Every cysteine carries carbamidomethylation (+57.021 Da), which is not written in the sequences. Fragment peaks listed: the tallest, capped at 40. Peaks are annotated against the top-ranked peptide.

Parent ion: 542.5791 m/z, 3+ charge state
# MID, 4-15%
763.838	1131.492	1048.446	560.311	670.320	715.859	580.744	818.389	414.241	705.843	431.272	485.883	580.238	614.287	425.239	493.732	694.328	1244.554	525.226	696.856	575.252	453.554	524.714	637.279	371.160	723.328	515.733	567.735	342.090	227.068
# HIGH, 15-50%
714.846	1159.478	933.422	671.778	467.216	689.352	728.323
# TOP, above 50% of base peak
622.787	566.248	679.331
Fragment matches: y3-NH3 414.24, y3 431.27, y7++ 467.22, y11+++ 485.88, y8-H2O++ 515.73, y4 560.31, y9-H3PO4++ 566.25, y10-H3PO4++ 622.79, y10++ 671.78, y11-H3PO4++ 679.33, y5 689.35, y12-H3PO4++ 714.85, y11++ 728.32, y12++ 763.84, y6 818.39, y7 933.42, y8 1048.45, y9-H3PO4 1131.49, y10-H3PO4 1244.55
Shortlist:
- VAILT[Phospho]DDEEEQKR, probability 0.99
Formula: C64H109N18O29P | Precursor mass error: -11.7 ppm | Backbone bonds with an ion: 9 of 12 | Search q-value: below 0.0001 | Protein: Major facilitator superfamily domain-containing protein 6 (MFSD6, Q6ZSS7) | Taxon: Homo sapiens | Precursor neutral mass: 1624.715 Da | Residues whose order the peaks leave open: L4-T5, Q11-R13

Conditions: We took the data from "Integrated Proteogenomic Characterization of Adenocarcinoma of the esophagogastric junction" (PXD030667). Sample: Homo sapiens. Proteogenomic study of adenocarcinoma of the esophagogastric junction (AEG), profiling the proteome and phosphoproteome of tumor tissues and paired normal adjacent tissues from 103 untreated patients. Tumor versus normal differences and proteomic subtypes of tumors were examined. Proteolysis was carried out with trypsin. Instrument for these spectra: autoflex.